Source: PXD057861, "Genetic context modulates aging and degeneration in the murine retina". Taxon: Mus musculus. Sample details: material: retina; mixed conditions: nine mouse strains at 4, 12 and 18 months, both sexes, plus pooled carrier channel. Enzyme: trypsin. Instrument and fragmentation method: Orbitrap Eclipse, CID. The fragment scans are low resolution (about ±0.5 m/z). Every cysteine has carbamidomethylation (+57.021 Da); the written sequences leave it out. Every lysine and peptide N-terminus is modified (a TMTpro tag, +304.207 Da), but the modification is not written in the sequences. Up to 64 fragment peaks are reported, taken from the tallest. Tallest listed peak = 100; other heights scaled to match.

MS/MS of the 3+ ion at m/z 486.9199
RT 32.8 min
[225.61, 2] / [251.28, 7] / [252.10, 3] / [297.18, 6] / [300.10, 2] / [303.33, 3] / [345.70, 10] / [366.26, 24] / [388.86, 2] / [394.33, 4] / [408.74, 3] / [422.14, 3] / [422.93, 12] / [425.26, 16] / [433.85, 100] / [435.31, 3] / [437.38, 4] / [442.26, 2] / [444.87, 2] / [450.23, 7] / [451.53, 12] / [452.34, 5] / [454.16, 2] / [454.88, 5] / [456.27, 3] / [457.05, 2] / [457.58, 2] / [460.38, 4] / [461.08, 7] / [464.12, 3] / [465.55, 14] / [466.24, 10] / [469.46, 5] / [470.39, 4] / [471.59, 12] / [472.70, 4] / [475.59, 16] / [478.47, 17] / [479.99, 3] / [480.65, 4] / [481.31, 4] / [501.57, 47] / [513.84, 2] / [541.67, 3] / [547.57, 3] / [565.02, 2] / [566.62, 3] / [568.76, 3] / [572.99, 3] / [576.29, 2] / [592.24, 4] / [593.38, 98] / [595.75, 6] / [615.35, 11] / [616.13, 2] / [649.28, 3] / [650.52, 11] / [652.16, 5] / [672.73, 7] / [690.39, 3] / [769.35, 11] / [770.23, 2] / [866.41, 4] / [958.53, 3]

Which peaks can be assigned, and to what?
y3 at 303.33, y5 at 501.57, y6 at 615.35, y9 at 866.41, y9^2 at 433.85, y10^2 at 513.84, b3 at 593.38, b4 at 690.39, b4^2 at 345.70, b6^2 at 422.93, b7 at 958.53, y8 or b5-H2O at 769.35

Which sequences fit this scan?
AGCPPGNPTAGR
Estimated probability: 99%
Alternative assignments: nothing close

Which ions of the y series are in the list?
y3, y5, y6, y9 and y10.

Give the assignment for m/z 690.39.
The ion b4 gives the peak at m/z 690.39; it corresponds to the first 4 residues (AGCP), charge 1+.

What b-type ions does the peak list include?
b3, b4, b6 and b7.

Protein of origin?
Tryptophan--tRNA ligase, cytoplasmic (Wars1, P32921), residues 64 to 75.